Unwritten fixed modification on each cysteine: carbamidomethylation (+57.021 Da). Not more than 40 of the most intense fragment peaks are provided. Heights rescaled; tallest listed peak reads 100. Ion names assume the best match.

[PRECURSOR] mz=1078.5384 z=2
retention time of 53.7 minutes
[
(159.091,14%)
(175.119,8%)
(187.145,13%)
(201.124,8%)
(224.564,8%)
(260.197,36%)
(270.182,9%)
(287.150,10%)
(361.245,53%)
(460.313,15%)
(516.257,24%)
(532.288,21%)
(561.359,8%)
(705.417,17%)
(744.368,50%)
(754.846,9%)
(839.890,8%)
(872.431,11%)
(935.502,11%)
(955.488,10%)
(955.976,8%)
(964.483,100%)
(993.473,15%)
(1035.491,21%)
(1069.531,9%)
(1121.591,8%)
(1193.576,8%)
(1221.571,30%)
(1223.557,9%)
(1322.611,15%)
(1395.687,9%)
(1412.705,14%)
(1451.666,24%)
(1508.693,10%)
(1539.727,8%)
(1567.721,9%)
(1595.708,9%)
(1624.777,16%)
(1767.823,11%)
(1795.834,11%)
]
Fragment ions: 260.197 = y_2 +LK, 361.245 = y_3 +T, 460.313 = y_4 +V, 561.359 = y_5 +T, 705.417 = y_7 +GS, 935.502 = y_9 +TE, 1121.591 = y_10 +W, 1412.705 = y_12 +QY, 1624.777 = y_14 +PD, 964.483 = y_16 2+ +FR, 532.288 = b_4, 744.368 = b_6 +PD, 872.431 = b_7 +Q, 1035.491 = b_8 +Y, 1221.571 = b_9 +W, 1322.611 = b_10 +T, 1451.666 = b_11 +E, 1508.693 = b_12 +G, 754.846 = b_12 2+, 1595.708 = b_13 +S, 1795.834 = b_15 +TV, 1395.687 = y_12-NH3, 955.488 = y_16-H2O 2+, 955.976 = y_16-NH3 2+, 839.890 = b_14-H2O 2+, 201.124 = a_2, 1193.576 = a_9, 1567.721 = a_13, 1069.531 = precursor-H2O 2+, 516.257 = internal DFRP, 159.091 = immonium W
Rank 1: LDFRPDQYWTEGSTVTLK, firm
Modified residues: none
Formula: C98H146N24O31
Explained intensity: 87%
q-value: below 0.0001
Stretches of unproven order: L1-D2, F3-R4, P5-D6, L17-K18

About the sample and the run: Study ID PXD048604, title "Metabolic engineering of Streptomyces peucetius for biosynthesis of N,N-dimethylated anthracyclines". Organism: Streptomyces peucetius subsp. caesius. Proteins were subjected to digestion with trypsin. Setup: Q Exactive HF, HCD.